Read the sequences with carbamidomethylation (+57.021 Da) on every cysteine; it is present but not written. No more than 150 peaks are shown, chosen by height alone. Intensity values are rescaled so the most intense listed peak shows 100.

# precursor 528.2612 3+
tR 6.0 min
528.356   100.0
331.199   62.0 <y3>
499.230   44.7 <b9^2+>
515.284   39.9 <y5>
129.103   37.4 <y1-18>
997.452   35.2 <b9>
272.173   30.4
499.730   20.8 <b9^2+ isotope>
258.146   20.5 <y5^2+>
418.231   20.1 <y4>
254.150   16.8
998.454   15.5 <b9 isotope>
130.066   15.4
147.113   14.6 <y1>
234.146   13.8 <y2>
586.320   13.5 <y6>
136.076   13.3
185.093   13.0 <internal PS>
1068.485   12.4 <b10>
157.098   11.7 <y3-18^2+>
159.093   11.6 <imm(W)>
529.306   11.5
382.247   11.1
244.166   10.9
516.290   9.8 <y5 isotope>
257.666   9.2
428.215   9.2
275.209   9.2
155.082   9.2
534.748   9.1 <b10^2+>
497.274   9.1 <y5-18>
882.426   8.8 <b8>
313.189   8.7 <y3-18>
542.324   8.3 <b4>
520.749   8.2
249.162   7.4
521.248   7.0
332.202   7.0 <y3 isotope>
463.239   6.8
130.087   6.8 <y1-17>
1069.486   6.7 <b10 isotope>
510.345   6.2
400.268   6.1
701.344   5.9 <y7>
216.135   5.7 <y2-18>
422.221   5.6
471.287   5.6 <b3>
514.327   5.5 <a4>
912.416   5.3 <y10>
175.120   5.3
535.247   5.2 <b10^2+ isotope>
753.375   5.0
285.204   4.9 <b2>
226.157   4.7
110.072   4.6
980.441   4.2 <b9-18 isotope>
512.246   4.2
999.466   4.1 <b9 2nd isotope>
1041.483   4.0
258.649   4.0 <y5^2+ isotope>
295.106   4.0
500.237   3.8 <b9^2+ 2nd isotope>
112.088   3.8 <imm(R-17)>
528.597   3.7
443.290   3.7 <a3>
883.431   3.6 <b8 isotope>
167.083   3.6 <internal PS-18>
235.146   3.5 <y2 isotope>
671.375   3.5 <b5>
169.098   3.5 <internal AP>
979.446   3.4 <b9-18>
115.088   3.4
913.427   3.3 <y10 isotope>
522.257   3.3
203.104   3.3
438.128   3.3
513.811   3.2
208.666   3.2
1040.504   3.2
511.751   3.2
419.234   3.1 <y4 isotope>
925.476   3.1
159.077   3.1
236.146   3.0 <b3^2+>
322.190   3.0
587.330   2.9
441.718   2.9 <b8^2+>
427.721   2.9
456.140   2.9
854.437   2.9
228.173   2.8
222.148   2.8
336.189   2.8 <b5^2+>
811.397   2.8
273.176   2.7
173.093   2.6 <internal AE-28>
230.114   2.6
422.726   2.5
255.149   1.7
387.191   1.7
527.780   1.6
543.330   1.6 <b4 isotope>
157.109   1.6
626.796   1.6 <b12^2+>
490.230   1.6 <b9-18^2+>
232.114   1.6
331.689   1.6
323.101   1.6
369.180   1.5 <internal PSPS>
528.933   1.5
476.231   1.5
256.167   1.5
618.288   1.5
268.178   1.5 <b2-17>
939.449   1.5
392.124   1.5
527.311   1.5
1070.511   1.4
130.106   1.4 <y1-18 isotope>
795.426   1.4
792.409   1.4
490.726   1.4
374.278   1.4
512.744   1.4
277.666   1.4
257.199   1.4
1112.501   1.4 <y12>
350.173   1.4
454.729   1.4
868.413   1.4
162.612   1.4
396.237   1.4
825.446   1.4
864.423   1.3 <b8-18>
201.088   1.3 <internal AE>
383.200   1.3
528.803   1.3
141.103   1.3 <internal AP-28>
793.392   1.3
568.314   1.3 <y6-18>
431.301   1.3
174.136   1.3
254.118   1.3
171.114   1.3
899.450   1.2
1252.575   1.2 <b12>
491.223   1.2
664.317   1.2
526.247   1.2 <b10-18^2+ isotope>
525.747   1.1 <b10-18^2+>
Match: RKWAED(-18.01)GGDAPSPSK (confidence 85%) / other (confidence 15%)
Mods: dehydration on D6; Theoretical neutral mass: 1581.7536 Da; Precursor error: +5.2 ppm; Intensity explained: 57%; Bond coverage: 11 of 14; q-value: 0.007

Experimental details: Species sampled: Homo sapiens. Experimental condition: material: cell lysate GST pull-down; extract: GST affinity purification, tryptic peptides. Proteins were digested with trypsin. Fragment spectra were generated by HCD and measured on Q Exactive.